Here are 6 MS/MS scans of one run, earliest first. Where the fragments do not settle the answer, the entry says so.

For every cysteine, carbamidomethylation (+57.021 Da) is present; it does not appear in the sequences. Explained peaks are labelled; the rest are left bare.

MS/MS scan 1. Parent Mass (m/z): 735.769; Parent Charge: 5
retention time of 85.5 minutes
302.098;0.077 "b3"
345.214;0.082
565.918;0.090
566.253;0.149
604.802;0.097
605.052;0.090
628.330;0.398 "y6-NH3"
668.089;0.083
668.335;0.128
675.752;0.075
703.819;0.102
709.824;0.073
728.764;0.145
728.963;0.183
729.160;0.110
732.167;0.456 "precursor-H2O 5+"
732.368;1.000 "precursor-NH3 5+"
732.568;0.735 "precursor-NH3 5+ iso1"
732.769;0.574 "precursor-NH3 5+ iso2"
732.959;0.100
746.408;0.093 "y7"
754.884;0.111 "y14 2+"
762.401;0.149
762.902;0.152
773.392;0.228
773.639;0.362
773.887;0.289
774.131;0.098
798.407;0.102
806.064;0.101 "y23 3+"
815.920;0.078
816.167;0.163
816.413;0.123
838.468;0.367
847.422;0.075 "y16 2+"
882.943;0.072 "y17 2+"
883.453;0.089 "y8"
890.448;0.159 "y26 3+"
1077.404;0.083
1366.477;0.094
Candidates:
#1 EGDIAVHGVQPGVHEAGKEAGQFGQGVHHTLEQAGK 0.60

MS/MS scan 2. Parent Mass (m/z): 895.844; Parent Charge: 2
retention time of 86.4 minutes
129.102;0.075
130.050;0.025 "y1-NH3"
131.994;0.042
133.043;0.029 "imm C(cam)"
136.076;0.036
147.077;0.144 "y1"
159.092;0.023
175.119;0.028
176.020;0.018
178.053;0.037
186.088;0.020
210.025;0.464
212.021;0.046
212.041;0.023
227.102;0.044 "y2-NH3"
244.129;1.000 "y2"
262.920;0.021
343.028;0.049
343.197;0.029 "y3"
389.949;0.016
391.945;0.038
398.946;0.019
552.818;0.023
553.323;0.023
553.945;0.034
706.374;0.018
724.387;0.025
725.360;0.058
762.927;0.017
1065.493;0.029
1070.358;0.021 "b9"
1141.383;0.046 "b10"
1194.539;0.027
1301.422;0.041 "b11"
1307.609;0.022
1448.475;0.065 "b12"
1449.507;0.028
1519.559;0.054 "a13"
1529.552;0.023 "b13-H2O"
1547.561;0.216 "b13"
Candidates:
#1 KCCEGSCGMACFVPQ 0.90

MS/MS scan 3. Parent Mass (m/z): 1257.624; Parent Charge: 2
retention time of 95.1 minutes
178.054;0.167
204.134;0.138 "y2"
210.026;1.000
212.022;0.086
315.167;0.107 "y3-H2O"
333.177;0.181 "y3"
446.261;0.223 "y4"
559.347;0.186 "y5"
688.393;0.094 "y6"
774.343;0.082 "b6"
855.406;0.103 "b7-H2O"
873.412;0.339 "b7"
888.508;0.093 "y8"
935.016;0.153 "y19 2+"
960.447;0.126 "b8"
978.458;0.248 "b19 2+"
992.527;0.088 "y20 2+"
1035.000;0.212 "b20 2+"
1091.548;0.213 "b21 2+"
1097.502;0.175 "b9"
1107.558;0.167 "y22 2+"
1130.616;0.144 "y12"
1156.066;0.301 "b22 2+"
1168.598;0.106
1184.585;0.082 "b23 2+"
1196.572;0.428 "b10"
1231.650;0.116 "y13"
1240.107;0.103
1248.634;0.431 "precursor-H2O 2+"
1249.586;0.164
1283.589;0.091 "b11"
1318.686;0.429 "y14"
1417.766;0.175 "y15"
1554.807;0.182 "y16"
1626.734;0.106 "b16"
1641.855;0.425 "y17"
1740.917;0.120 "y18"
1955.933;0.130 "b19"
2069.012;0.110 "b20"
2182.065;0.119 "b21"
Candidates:
#1 WNTEDKVSHVSTGGGASLELLEGK 0.99

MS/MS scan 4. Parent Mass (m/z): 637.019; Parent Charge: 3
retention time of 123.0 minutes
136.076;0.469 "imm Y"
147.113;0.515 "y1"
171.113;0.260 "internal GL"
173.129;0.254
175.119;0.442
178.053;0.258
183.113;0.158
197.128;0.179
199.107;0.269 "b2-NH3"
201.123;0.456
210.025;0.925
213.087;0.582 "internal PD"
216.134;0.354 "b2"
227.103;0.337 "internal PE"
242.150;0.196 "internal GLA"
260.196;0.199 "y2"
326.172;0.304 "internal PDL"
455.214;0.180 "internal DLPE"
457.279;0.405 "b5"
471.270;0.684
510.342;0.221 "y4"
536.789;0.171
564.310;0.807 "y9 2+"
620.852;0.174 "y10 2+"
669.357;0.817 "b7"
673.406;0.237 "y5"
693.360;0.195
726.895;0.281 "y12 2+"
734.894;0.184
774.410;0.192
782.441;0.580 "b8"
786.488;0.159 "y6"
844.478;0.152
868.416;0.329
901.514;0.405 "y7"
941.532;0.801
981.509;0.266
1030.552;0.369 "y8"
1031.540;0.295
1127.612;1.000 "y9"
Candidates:
#1 SKGLAPDLPEDLYHLIK 0.99

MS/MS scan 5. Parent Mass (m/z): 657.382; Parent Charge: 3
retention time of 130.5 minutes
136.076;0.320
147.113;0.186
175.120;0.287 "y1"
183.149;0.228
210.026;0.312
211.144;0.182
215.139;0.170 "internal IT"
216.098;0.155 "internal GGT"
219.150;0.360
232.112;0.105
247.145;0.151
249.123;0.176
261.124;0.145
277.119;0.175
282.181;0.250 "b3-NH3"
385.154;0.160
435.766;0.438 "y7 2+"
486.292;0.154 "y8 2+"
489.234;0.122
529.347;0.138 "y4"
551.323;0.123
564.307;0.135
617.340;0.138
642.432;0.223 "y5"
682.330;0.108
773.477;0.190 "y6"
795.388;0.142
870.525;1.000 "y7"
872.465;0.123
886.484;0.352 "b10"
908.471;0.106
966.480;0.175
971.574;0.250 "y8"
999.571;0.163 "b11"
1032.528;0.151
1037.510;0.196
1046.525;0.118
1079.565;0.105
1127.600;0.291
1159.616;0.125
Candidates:
#1 KLGMIAGGTGITPMLQLIR 0.90

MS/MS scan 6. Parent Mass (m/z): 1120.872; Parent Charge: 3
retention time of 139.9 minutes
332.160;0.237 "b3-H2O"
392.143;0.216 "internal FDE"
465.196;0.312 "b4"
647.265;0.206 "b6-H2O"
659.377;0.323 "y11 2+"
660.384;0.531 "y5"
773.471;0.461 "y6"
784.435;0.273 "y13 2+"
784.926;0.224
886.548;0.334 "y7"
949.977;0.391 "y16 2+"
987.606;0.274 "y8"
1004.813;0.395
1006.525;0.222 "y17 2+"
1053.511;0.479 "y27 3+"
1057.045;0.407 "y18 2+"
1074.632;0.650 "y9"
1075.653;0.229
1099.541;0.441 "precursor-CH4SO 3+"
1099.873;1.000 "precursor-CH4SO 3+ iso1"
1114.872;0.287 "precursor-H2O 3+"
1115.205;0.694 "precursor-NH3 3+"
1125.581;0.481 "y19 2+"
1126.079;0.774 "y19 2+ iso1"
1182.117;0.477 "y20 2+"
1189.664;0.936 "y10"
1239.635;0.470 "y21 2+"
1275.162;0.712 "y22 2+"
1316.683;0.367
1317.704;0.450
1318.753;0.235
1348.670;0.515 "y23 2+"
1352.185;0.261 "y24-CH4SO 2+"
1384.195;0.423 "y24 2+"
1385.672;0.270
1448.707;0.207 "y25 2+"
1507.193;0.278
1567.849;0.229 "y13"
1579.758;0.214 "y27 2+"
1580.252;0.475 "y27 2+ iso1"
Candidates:
#1 TTFDEAM[Oxidation]ADLHTLSEDSYKDSTLIMQLLR 0.99

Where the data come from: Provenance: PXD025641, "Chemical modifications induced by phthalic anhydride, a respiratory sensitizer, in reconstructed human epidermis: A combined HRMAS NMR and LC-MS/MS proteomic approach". This sample is of Homo sapiens origin. Sample conditions: material: reconstructed human epidermis. The protease used was trypsin. The spectra were recorded on Q Exactive HF.